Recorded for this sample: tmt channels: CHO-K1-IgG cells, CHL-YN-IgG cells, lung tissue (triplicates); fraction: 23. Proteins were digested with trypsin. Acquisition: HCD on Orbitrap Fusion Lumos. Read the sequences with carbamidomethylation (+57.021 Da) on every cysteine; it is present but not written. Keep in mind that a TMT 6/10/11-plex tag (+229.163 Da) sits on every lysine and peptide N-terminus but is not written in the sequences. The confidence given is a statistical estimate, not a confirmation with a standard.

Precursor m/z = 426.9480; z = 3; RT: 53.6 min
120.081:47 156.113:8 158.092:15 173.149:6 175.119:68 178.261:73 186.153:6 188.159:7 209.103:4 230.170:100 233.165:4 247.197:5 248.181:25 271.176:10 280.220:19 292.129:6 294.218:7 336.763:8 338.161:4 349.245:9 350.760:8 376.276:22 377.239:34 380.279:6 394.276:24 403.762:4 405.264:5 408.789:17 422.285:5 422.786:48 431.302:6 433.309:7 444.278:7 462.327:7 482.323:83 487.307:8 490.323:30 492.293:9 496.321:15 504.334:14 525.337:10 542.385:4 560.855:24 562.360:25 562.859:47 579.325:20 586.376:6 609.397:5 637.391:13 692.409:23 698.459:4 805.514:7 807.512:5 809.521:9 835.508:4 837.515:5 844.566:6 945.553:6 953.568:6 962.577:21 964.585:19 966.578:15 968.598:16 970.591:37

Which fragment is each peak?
{"175.119": "y1 +R", "492.293": "y4 +GFL", "579.325": "y5 +S", "692.409": "y6 +L", "294.218": "b1++ +K", "350.760": "b2++ +L", "394.276": "b3++ +S", "844.566": "b4 +G", "422.786": "b4++", "496.321": "b5++ +F", "158.092": "y1-NH3", "271.176": "y2-NH3", "292.129": "internal-SGF", "120.081": "imm(F)", "230.170": "whole tag"}

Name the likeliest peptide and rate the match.
- KLSGFLR, 0.99

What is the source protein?
Bifunctional lysine-specific demethylase and histidyl-hydroxylase (I79_016901, G3I0L3), residues 664 to 670 (other genes whose proteins hold it: 3).